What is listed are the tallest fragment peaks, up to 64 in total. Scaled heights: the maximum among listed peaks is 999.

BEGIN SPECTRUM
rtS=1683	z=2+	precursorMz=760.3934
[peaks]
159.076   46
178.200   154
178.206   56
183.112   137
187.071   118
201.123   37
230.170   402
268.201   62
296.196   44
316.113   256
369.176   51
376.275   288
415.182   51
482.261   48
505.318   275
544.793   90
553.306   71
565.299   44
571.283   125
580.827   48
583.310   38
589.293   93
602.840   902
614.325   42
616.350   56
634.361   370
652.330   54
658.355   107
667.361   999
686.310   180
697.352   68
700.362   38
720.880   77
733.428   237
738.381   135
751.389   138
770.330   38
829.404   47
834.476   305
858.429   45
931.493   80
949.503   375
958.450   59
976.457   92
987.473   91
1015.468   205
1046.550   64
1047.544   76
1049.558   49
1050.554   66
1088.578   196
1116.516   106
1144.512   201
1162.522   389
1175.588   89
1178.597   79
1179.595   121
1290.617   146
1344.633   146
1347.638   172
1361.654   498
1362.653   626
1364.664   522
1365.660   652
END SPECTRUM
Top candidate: ADEVRDTVEEK(+229.16)
How sure: near certain
Molecular formula: C60[13C]4H107N16[15N]O25
Monoisotopic mass: 1518.7729 Da
Intensity explained: 57%
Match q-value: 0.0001
From protein: BRCA1-associated protein (Brap, Q99MP8)
Position in protein: 81-91
Species: Mus musculus
Measured neutral mass: 1518.772 Da
Ion assignments:
376.275,y1
505.318,y2
634.361,y3
733.428,y4
834.476,y5
949.503,y6
553.306,y7++
602.840,y8++
667.361,y9++
187.071,b2
316.113,b3
415.182,b4
571.283,b5
686.310,b6
1015.468,b9
1144.512,b10
616.350,y3-H2O
931.493,y6-H2O
1088.578,y7-NH3
544.793,y7-NH3++
658.355,y9-H2O++
770.330,b7-NH3
159.076,a2
987.473,a9
1116.516,a10
751.389,precursor-H2O++
183.112,internal TV-H2O
201.123,internal TV
230.170,tag ion

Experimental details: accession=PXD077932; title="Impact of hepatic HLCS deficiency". The sample was sourced from Mus musculus. Experimental condition: run type: fraction series; material: liver; genotype: Hlcs floxed; time: 24 h fasted; tmt mix: eGFP-injected control and iCre-injected Hlcs liver knockout; fraction: 11. Proteolytic enzyme: trypsin. Which instrument and fragmentation? Orbitrap Fusion Lumos and HCD.